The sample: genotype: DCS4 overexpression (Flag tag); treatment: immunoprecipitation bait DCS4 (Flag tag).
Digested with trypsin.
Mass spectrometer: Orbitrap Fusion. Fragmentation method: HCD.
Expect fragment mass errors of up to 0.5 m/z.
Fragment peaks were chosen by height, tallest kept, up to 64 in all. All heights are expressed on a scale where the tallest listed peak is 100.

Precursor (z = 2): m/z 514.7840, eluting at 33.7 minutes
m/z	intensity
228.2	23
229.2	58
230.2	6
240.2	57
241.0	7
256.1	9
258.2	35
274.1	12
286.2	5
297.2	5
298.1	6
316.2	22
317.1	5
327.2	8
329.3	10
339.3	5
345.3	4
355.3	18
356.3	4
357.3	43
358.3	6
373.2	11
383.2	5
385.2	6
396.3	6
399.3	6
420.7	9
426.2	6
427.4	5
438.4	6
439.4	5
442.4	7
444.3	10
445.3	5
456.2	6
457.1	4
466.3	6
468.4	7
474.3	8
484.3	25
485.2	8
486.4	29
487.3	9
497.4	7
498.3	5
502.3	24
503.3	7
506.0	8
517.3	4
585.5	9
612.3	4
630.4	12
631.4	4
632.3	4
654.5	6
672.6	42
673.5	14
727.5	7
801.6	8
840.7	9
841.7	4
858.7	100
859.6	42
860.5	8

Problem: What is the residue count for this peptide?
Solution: 10 residues long.

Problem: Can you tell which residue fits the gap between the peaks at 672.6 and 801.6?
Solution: The peaks are 129.0 apart, matching glutamate (E) with residue mass 129.0.

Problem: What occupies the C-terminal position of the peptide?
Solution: Leucine or isoleucine, symbol L/I.

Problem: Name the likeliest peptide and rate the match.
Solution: AVGESVEKPL 0.99

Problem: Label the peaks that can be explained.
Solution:
228.2 → b3
229.2 → y2
329.3 → a4
357.3 → y3 or b4
426.2 → b5-H2O
444.3 → b5
468.4 → y4-H2O
486.4 → y4
487.3 → y4 isotope
506.0 → precursor-H2O^2
585.5 → y5
672.6 → y6
673.5 → y6 isotope
801.6 → y7
858.7 → y8
859.6 → y8 isotope